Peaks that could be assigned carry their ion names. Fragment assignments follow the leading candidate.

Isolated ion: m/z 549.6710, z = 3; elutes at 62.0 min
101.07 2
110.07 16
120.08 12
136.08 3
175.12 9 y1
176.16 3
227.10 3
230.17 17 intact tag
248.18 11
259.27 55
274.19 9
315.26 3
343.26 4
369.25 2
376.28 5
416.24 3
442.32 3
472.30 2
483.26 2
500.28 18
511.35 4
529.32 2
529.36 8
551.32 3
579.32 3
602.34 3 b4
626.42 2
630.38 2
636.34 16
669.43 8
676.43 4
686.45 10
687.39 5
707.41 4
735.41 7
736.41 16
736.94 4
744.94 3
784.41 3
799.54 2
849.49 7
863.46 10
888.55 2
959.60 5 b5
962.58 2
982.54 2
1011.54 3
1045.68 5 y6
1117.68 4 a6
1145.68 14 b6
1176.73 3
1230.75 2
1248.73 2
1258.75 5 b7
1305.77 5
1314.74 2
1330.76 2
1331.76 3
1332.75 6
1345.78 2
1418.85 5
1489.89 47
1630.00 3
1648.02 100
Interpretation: [+229.1629]-SVADK[+229.1629]WILTR
Chance of being right: 0.90
Next best: none found
Modified residues: a TMT 6/10/11-plex tag on the N-terminus and a TMT 6/10/11-plex tag on K5
Chemical formula: C70[13C]8H129N17[15N]2O19
Intensity explained: 12%
Protein match: Valine--tRNA ligase (valS, Q05873)
Protein positions: 605-614
Observed mass: 1645.991 Da
Residues whose order the peaks leave open: S1-D4, L8-T9
Likely co-fragmented peptide: [+229.1629]-WYGVQFHPEVR (3+, m/z 549.63): 274.19 -> y2 | 500.28 -> y4 | 579.32 -> b2 | 636.34 -> b3 | 735.41 -> b4 | 784.41 -> y6 | 863.46 -> b5 | 1011.54 -> y8

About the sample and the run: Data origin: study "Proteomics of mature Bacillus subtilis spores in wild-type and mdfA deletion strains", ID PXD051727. The sample comes from Bacillus subtilis PY79. Experimental condition: strain: PY79; material: mature spores; extract: high pH reversed-phase peptide fraction; fraction: 7. enzyme=trypsin. MS instrument: Orbitrap Fusion.